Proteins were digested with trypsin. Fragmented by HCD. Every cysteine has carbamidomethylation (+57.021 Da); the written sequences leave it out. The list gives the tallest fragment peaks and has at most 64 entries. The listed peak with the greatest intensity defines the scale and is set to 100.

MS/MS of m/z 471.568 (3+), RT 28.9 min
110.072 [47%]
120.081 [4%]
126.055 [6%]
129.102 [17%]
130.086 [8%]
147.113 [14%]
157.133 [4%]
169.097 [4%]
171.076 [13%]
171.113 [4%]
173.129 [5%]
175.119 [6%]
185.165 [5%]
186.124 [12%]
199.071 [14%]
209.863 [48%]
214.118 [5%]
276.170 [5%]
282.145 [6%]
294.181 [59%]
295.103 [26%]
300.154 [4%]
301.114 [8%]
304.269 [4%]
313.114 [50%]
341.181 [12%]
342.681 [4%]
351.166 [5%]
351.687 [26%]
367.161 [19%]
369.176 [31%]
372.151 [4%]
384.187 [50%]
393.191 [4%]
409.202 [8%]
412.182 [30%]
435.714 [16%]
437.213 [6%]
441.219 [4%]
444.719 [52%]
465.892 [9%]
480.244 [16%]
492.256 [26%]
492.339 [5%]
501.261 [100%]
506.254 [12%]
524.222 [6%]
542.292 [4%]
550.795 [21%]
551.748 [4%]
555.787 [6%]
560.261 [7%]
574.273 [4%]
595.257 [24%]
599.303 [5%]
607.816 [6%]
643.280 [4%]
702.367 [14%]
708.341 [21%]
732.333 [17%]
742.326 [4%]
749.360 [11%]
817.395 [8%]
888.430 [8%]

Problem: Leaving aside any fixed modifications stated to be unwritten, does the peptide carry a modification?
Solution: Modified: yes (cyclisation to pyroglutamate on the N-terminus).

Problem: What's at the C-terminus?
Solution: Lysine, symbol K.

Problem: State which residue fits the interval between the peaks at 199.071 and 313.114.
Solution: Gap: 114.043 | Match: asparagine (N) | Residue mass: 114.043

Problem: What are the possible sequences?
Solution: (pyro)-QSNVIADHRDFK
Confidence: confident, 99%

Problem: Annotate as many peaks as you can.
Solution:
- 501.261: y8²⁺
- 294.181: y2
- 444.719: y7²⁺
- 313.114: b3
- 384.187: a4
- 110.072: imm. H
- 412.182: b4
- 351.687: y5²⁺
- 295.103: b3-H2O
- 492.256: y8-H2O²⁺
- 550.795: y9²⁺
- 129.102: y1-H2O
- 435.714: y7-H2O²⁺
- 199.071: b2
- 147.113: y1
- 702.367: y5
- 171.076: a2
- 186.124: int NV-CO
- 465.892: precursor-NH3³⁺
- 817.395: y6
- 888.430: y7
- 130.086: y1-NH3
- 560.261: b10²⁺
- 524.222: int DHRD
- 607.816: y10²⁺
- 437.213: int IADH
- 214.118: int NV
- 276.170: y2-H2O
- 599.303: y10-NH3²⁺
- 551.748: b10-NH3²⁺
- 342.681: y5-H2O²⁺
- 120.081: imm. F
- 300.154: int IAD

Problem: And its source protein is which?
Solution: YLP motif-containing protein 1 (YLPM1, P49750), residues 1699 to 1710.

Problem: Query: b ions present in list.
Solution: b2, b3, b4 and b10.

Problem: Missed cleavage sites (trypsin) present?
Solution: 1, on the C-terminal side of R9.